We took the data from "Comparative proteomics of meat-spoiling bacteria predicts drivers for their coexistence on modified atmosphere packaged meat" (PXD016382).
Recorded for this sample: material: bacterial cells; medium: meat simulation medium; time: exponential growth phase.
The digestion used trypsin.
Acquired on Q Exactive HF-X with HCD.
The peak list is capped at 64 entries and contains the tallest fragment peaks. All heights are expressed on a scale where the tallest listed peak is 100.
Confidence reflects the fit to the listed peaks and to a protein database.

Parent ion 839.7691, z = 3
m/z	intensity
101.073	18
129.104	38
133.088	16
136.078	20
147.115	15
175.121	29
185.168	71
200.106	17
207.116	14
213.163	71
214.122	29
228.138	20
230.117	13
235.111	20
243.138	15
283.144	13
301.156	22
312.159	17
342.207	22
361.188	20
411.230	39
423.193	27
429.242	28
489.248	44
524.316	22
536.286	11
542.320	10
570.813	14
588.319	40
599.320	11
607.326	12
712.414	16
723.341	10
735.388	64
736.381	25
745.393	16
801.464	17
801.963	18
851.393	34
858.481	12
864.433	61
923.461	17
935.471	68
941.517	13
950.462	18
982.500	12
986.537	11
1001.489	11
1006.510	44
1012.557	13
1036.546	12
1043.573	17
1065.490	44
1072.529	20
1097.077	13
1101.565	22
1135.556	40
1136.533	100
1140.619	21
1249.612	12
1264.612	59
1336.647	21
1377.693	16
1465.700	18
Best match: LKNENLTQAQIEEAAEFVQADR
Confidence: 98%
Mods: none
Calculated monoisotopic mass: 2516.2507 Da
Precursor mass error: +13.8 ppm
Share of listed intensity explained: 36%
Cleavages seen: 14 of 21
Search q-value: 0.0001
Taxon: Brochothrix thermosphacta
Peak labels:
  101.073 immonium Q
  175.121 y_1
  283.144 int(TQA-H2O)
  301.156 int(TQA)
  361.188 y_3
  489.248 y_4
  570.813 b_10++
  588.319 y_5
  599.320 b_5
  712.414 b_6
  735.388 y_6
  864.433 y_7
  935.471 y_8
  941.517 b_8
  1006.510 y_9
  1012.557 b_9
  1072.529 y_19-H2O++
  1135.556 y_10
  1140.619 b_10
  1377.693 y_12
Looks chimeric with: LVESIADVDEAIM[+15.9949]EK/2 at m/z 839.43, with y_1 147.115, b_2 213.163, b_3 342.207, b_4 429.242, y_4 536.286, y_7 851.393, y_8 950.462, y_9 1065.490, y_10 1136.533, y_11 1249.612, y_12 1336.647, y_13 1465.700